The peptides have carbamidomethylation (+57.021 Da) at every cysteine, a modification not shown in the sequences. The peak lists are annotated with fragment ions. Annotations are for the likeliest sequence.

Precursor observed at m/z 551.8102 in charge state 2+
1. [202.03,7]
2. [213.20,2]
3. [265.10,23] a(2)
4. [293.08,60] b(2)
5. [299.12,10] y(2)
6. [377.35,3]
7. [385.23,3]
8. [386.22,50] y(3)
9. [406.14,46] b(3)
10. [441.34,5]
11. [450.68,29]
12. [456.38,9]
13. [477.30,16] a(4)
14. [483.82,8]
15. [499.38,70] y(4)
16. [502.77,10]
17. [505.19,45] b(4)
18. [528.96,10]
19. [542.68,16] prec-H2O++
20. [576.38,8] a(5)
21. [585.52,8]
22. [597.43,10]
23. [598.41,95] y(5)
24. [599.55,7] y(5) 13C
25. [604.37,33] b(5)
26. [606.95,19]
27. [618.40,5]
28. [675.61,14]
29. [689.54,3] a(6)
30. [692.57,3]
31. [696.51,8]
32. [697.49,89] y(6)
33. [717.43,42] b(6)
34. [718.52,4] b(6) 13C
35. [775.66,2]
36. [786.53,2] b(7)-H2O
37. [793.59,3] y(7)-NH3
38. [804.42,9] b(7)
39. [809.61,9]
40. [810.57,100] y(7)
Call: YEIVVLSNR[Label:13C(6)15N(4)]
Confidence in the match: high
Monoisotopic mass: 1101.6058 Da
Precursor mass error: +0.1 ppm
Intensity explained: 82%
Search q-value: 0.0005
From protein: Universal stress protein family protein (NWMN_1600, A0A0H3K8R0)
Residues whose order the peaks leave open: Y1-E2, N8-R9

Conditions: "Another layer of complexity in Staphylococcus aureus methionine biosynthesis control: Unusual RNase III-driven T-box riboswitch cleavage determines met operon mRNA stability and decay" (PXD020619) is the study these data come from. Sample species: Staphylococcus aureus subsp. aureus str. Newman. Experimental condition: strain: Newman; material: cells; medium: chemically defined medium without methionine; treatment: methionine addition after methionine deprivation; dose: 10 mM methionine. Proteolysis: trypsin. Fragment masses are of low resolution, good to about 0.5 m/z.